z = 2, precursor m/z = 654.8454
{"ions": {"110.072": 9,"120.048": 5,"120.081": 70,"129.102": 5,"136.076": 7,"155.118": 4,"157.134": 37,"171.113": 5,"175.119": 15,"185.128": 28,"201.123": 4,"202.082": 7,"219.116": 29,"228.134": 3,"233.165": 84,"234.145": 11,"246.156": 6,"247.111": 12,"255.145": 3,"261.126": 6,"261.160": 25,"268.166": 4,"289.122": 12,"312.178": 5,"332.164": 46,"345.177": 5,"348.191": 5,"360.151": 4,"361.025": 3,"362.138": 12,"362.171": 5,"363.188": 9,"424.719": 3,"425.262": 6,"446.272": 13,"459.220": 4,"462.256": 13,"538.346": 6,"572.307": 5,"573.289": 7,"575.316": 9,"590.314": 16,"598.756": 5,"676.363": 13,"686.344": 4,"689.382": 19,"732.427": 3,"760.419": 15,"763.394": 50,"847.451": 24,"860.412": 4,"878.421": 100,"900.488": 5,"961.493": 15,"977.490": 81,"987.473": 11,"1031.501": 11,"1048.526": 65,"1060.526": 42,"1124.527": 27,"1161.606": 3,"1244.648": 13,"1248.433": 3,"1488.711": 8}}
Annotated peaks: y2 at 234.145, y3 at 363.188, y4 at 462.256, y5 at 590.314, y6 at 689.382, y7 at 760.419, y8 at 847.451, y9 at 961.493, y10 at 1048.526, y11 at 1161.606, b2 at 261.160, b3 at 348.191, y1-H2O at 129.102, y3-H2O at 345.177, y5-H2O at 572.307, y5-NH3 at 573.289, y10-NH3 at 1031.501, a2 at 233.165, int(SNSA) at 360.151, imm F at 120.081
Rank 1: FLSNSAVQVESK, probability 0.99
Calculated monoisotopic mass: 1307.6721 Da | Mass error: +3.1 ppm | Intensity explained: 38% | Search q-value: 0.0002 | Protein: Zinc-ribbon domain-containing protein (NCAV_1500, A0A2K5ASN7) | Stretches of unproven order: S11-K12

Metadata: The sample under study is from Candidatus Nitrosocaldus cavascurensis. Recorded for this sample: material: cell membrane fraction; medium: freshwater medium with 1 mM ammonium chloride and 1 mM pyruvate; setting: bioreactor batch culture at 68 °C, pH 7.0; extract: n-dodecyl-beta-D-maltoside solubilized membrane proteins, blue-native PAGE gel bands. The proteins were cleaved with trypsin. Instrument = Q Exactive HF. These are deconvoluted peaks, so an ion of higher charge, the precursor included, can appear at its 1+ m/z.